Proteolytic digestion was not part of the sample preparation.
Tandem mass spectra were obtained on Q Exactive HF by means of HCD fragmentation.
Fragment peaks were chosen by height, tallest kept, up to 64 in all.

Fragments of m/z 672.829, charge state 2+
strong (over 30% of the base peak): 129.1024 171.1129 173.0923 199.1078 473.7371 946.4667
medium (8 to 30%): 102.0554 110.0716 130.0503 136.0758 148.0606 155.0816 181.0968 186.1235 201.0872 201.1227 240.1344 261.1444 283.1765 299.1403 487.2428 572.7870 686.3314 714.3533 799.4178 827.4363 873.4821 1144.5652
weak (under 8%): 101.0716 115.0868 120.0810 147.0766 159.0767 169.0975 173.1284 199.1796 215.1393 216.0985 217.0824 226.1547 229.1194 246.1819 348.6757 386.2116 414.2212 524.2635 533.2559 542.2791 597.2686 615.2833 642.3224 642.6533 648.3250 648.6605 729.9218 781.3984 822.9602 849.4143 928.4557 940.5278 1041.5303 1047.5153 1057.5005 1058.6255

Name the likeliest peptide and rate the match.
AEPTPGKMQGSLE - 99%

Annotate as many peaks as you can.
| m/z | ion |
|---|---|
| 101.0716 | immonium Q |
| 102.0554 | immonium E |
| 130.0503 | y1-H2O |
| 148.0606 | y1 |
| 173.0923 | a2 |
| 201.0872 | b2 |
| 261.1444 | y2 |
| 283.1765 | internal PGK |
| 473.7371 | y9^2 |
| 524.2635 | y10^2 |
| 533.2559 | y5 |
| 542.2791 | internal PGKMQ |
| 572.7870 | y11^2 |
| 849.4143 | y8 |
| 928.4557 | y9-H2O |
| 946.4667 | y9 |
| 1047.5153 | y10 |
| 1144.5652 | y11 |

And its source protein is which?
Fast skeletal muscle myosin heavy chain isoform 2 (G0YU49), residues 207 to 219; it is shared, with other genes numbering 4.

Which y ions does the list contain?
y1, y2, y5, y8, y9, y10 and y11.